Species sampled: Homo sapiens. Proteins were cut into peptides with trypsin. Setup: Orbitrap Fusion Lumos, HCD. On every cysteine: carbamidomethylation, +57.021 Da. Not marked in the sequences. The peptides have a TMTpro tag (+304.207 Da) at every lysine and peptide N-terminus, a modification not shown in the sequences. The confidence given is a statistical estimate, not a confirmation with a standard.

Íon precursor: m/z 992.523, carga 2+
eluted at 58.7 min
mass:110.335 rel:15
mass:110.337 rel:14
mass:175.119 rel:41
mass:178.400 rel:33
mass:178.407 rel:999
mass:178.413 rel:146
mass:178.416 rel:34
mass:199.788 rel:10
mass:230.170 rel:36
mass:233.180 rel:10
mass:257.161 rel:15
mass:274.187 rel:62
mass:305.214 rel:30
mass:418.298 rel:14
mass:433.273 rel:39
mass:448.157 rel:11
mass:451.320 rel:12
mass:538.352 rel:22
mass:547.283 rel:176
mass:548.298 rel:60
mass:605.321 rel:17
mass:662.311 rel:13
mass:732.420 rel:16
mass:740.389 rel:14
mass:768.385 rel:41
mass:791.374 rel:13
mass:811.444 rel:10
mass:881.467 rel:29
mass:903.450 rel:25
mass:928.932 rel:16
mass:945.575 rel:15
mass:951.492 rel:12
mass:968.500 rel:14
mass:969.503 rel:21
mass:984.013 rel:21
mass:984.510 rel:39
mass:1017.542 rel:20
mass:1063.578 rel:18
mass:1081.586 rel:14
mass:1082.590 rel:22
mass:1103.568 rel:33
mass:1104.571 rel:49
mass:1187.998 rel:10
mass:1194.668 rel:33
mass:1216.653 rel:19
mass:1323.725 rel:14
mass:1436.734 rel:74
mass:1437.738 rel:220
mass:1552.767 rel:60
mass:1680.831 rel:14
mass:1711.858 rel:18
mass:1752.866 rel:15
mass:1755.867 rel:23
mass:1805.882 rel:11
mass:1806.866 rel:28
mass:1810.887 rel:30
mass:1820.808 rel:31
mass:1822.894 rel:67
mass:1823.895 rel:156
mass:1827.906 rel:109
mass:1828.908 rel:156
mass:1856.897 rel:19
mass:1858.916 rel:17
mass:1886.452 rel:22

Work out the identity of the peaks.
ion	m/z
y1+	175.119
y2+	274.187
y5+	547.283
y6+	662.311
y8+	903.450
y10+	1103.568
y11+	1216.653
y13+	1436.734
b1+	433.273
b2+	548.298
b3+	605.321
b4+	768.385
b5+	881.467
b6+	968.500
b7+	1081.586
b8+	1194.668
y2-NH3+	257.161
b7-H2O+	1063.578
a4+	740.389
parent-NH3++	984.013
intact tag	305.214
parent-NH3++ 13C	984.510

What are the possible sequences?
QDGYLSLLQDSGEVR [almost certain]

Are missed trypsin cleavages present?
No site was missed.

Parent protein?
Eukaryotic translation initiation factor 5A-1 (EIF5A, P63241), residues 95 to 109.

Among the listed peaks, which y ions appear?
y1, y2, y5, y6, y8, y10, y11 and y13.

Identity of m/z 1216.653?
The peak at m/z 1216.653 is the ion y11+, which here means the last 11 residues (LSLLQDSGEVR), charge 1+.